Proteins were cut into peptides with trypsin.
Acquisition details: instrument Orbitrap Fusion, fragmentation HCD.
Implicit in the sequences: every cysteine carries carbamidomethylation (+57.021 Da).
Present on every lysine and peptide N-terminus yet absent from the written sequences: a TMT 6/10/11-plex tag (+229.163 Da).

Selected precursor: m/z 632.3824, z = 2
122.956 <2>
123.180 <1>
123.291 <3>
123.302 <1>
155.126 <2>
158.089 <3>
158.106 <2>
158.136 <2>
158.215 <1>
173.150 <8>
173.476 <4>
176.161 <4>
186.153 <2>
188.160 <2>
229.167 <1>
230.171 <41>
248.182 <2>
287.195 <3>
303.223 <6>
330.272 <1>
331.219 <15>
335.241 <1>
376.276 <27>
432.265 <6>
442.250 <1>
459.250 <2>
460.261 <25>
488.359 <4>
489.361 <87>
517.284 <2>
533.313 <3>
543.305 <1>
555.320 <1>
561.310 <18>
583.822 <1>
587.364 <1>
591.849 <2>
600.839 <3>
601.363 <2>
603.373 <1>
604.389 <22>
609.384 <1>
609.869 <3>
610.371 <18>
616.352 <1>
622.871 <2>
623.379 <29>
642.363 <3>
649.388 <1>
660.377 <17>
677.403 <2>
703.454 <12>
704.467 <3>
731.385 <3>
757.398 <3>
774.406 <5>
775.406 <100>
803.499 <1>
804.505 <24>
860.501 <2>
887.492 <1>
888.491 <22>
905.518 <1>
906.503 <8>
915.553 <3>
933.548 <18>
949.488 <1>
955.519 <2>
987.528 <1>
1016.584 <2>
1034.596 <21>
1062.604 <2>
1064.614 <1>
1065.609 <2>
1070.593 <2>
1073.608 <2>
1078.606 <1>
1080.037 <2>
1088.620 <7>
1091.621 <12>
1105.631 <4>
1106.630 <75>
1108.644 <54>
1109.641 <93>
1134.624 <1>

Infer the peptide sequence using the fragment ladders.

A precursor at m/z 632.3824 with charge 2+ means a neutral mass of 1262.750 Da.

The y ions, taken from the C-terminus, build up from water plus a proton (19.018):
y1 376.276: +357.258 = K(+229.16)
y2 489.361: +113.085 = L/I
y3 604.389: +115.028 = D
y4 703.454: +99.065 = V
y5 804.505: +101.051 = T
y6 933.548: +129.043 = E
From the last y ion to the whole peptide (MH+): 330.21 = T with the terminal +229.16

b series from the N-terminal end, starting value H+ (1.007):
b1 331.219: +330.212 = T with the terminal +229.16
b2 460.261: +129.042 = E
b3 561.310: +101.049 = T
b4 660.377: +99.067 = V
b5 775.406: +115.029 = D
b6 888.491: +113.085 = L/I
What remains between the final b ion and the whole peptide (MH+, less water)? 357.26 = K(+229.16)

Result: TETVDIK, 1262.749 Da (calculated). The masses do not tell L from I, so that choice is not read from the ladders.

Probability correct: 99%
What each peak is: b5 775.406, y2 489.361, tag ion 230.171, precursor-H2O++ 623.379, y1 376.276, b2 460.261, y5 804.505, y3 604.389, b6 888.491, b3 561.310, y6 933.548, b4 660.377, b1 331.219, y4 703.454, a1 303.223, a2 432.265, b4-H2O 642.363, a3 533.313, b5-H2O 757.398, y3-NH3 587.364, b2-H2O 442.250